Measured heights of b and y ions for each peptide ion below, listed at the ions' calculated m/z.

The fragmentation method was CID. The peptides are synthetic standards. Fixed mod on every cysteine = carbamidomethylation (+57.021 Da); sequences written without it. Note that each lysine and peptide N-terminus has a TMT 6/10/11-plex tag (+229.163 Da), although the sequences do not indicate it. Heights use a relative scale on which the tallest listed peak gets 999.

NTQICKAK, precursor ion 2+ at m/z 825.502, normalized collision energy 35
344.213	282	b1
376.276	596	y1
445.261	172	b2
447.313	373	y2
482.804	232	y4^2+
539.346	61	y5^2+
573.319	726	b3
602.350	252	b6^2+
603.376	222	y6^2+
637.868	394	b7^2+
653.899	363	y7^2+
686.403	444	b4
804.571	575	y3
846.434	131	b5
964.601	999	y4
1077.685	404	y5
1203.692	272	b6
1205.744	313	y6
1274.729	454	b7
1306.792	262	y7

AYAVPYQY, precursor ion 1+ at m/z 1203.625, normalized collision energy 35
464.271	200	b2
535.308	440	b3
570.256	60	y4
634.376	999	b4
669.324	20	y5
731.429	20	b5
894.492	90	b6
903.425	10	y7
1022.551	320	b7

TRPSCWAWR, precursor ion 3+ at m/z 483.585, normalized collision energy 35
175.119	238	y1
244.163	95	b2^2+
292.690	24	b3^2+
309.661	24	y4^2+
331.218	59	b1
336.206	59	b4^2+
361.198	166	y2
389.676	48	y5^2+
416.221	238	b5^2+
432.235	380	y3
433.192	143	y6^2+
487.319	36	b2
509.261	262	b6^2+
544.779	999	b7^2+
559.769	36	y8^2+
584.372	24	b3
618.315	488	y4
637.819	571	b8^2+
671.404	24	b4
778.345	131	y5
865.377	36	y6
962.430	107	y7
1088.551	83	b7
1118.531	12	y8

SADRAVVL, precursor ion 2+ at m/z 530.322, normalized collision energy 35
231.170	20	y2
317.202	20	b1
330.239	80	y3
365.706	40	b5^2+
388.239	10	b2
401.276	60	y4
415.240	150	b6^2+
464.774	999	b7^2+
503.266	160	b3
557.377	140	y5
672.404	10	y6
743.441	20	y7
829.473	20	b6
928.541	10	b7

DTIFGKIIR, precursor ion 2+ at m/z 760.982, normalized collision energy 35
288.203	10	y2
345.197	130	b1
401.287	20	y3
446.245	100	b2
481.821	30	y6^2+
538.363	20	y7^2+
559.329	90	b3
560.842	110	b6^2+
588.887	999	y8^2+
617.384	190	b7^2+
673.926	170	b8^2+
706.397	70	b4
815.566	110	y5
962.635	200	y6
1075.719	80	y7
1120.677	40	b6
1176.767	160	y8
1233.761	60	b7
1346.845	130	b8

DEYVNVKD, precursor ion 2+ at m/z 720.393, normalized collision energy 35
345.197	240	b1
474.240	260	b2
491.303	190	y2
548.298	20	y7^2+
590.371	100	y3
637.303	460	b3
653.874	999	b7^2+
704.414	310	y4
736.371	160	b4
803.482	160	y5
850.414	160	b5
949.483	180	b6
966.546	340	y6
1095.588	160	y7

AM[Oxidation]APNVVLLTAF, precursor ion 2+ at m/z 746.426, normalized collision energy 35
928.512	500	b7
1041.596	500	b8
1154.681	999	b9

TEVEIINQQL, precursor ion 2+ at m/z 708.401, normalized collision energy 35
260.160	82	y2
331.218	59	b1
388.219	47	y3
460.260	47	b2
502.262	423	y4
559.329	117	b3
615.346	235	y5
688.371	141	b4
728.430	94	y6
801.456	470	b5
857.473	71	y7
914.540	999	b6
956.541	24	y8
1028.583	223	b7
1156.641	306	b8

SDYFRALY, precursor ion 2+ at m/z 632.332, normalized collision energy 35
295.165	40	y2
317.202	54	b1
335.190	27	y5^2+
432.229	945	b2
449.735	526	b5^2+
485.253	270	b6^2+
522.303	27	y4
541.795	648	b7^2+
595.292	203	b3
669.372	95	y5
742.361	149	b4
832.435	999	y6
947.462	95	y7